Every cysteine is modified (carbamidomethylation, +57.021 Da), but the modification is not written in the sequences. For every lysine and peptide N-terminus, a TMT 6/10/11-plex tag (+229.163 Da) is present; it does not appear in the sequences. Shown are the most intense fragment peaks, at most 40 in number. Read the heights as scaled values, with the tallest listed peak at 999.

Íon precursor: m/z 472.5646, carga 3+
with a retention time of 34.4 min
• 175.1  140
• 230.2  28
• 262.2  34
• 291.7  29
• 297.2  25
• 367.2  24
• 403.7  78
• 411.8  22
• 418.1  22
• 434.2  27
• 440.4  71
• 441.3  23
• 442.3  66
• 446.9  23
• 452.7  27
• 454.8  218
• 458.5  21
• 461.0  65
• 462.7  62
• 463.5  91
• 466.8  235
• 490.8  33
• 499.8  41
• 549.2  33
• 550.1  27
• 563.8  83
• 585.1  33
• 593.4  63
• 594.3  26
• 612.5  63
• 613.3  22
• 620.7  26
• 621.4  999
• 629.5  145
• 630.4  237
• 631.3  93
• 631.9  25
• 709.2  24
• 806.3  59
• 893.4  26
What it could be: {"HRSPCMQDR": "99%"}
PTMs: only the fixed ones
Elemental formula: C53[13C]4H95N20[15N]O17S2
Mass error: -2.9 ppm
Cleavages seen: 8 of 8
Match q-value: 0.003
Neutral mass: 1414.672 Da
Stretches of unproven order: none
Assignments: 175.1 (y1); 262.2 (b2^2+); 367.2 (b1); 403.7 (y6^2+); 418.1 (y3); 434.2 (b5^2+); 466.8 (precursor-H2O^3+); 499.8 (b6^2+); 549.2 (y4); 563.8 (b7^2+); 593.4 (b3-NH3); 594.3 (b3-NH3 isotope); 621.4 (b8^2+); 709.2 (y5); 806.3 (y6); 893.4 (y7)

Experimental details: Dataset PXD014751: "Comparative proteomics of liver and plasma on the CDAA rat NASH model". Organism(s): Rattus norvegicus. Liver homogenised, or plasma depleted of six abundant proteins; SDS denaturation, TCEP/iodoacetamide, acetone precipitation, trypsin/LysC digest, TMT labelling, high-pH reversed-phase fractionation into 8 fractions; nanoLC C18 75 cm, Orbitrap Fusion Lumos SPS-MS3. Recorded for this sample: strain: Han Wistar (RjHan:WI); time: 12 weeks on diet; diet: CDAA and CSAA animals mixed in one TMT plex. Proteins were cut into peptides with trypsin. Mass spectrometer Orbitrap Fusion Lumos, fragmentation CID. MS2 resolution: low (0.5 m/z tolerance).